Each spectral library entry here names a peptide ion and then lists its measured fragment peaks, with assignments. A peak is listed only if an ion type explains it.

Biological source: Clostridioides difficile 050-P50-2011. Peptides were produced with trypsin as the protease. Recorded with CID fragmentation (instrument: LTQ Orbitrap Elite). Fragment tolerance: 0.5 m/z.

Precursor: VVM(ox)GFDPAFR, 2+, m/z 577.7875
199.21 61 (b2)
346.27 75 (b3)
478.94 1000 (y8++)
490.32 205 (y4)
491.34 68 (y4 iso1)
522.37 67 (a5)
528.38 120 (y9++)
550.36 164 (b5)
568.72 395 (precursor-H2O++)
605.32 183 (y5)
665.39 106 (b6)
666.42 59 (b6 iso1)
752.49 127 (y6)
809.49 351 (y7)
810.55 192 (y7 iso1)
956.56 139 (y8)
ID confidence: 0.99